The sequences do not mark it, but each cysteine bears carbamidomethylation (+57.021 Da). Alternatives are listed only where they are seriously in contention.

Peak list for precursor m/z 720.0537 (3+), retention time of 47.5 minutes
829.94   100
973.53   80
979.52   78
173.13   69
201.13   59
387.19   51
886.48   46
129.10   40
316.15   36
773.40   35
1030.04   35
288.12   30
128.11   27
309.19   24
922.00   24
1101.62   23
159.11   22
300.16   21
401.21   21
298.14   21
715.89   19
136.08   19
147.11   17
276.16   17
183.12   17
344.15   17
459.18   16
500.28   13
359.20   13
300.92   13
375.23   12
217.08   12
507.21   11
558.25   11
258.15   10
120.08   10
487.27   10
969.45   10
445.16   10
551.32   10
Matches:
1) VTDAILDDDVKPESIATVEK (99%)
Modifications: none
Elemental formula: C93H156N22O36
Theoretical neutral mass: 2157.1053 Da
Explained intensity: 87%
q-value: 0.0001
Species: Brochothrix thermosphacta
Order not fixed by the main ion series: D8-V10, P12-T17
Explained peaks: {"829.94": "y15++", "973.53": "y9+", "979.52": "y18++", "173.13": "a2+", "201.13": "b2+", "387.19": "b4+", "886.48": "y16++", "129.10": "y1-H2O+", "316.15": "b3+", "773.40": "y14++", "1030.04": "y19++", "288.12": "internal TDA", "922.00": "y17++", "1101.62": "y10+", "300.16": "internal DAI", "401.21": "internal TDAI", "298.14": "b3-H2O+", "715.89": "y13++", "147.11": "y1+", "276.16": "y2+", "183.12": "b2-H2O+", "344.15": "internal LDD", "459.18": "internal LDDD", "500.28": "b5+", "359.20": "a4+", "375.23": "y3+", "217.08": "internal TD", "258.15": "y2-H2O+", "487.27": "y9++", "445.16": "internal DDDV", "551.32": "y10++"}

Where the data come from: Experimental condition: material: bacterial cells; medium: meat simulation medium; time: exponential growth phase. Digestion was done with trypsin. Peptides were fragmented with HCD and the spectra were recorded on Q Exactive HF-X.